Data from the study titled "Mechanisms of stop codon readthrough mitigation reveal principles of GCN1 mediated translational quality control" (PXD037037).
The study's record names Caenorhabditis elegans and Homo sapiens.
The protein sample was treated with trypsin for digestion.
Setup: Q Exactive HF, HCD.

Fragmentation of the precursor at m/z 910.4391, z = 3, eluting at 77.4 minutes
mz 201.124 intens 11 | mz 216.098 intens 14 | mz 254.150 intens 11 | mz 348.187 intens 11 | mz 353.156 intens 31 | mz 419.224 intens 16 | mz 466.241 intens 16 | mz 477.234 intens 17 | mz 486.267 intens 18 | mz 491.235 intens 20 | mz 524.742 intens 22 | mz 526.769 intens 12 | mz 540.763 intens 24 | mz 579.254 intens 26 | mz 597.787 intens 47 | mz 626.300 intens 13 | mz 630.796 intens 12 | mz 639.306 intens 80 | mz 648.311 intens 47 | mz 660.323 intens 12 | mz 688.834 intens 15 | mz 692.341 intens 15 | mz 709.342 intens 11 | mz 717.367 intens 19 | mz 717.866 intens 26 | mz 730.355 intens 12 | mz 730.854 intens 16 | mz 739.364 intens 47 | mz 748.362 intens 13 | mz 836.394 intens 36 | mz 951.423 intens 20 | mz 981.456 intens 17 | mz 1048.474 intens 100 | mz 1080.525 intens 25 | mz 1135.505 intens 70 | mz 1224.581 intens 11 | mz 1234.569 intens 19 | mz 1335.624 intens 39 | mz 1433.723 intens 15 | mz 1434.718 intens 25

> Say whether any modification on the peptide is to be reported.
Yes, the peptide bears carbamidomethylation on C22.

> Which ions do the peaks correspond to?
1048.474: y11, 639.306: b12-H2O++, 1135.505: y12, 597.787: b11++, 739.364: b14-H2O++, 648.311: b12++, 1335.624: y14, 836.394: y9, 353.156: b3, 579.254: y6, 1080.525: b10, 540.763: b10++, 524.742: y11++, 491.235: b9++, 951.423: y10, 1234.569: y13, 981.456: b9, 419.224: y5, 466.241: b4, 688.834: b13-H2O++, 692.341: y7, 216.098: b2, 748.362: b14++, 660.323: b6, 348.187: y4, 201.124: TV internal, 709.342: y15-NH3++

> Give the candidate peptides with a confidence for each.
TNHIGHTGYVNTVTVSPDGSLC(cam)ASGGK
Match probability: 99%

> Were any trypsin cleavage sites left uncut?
Missed cleavages: none.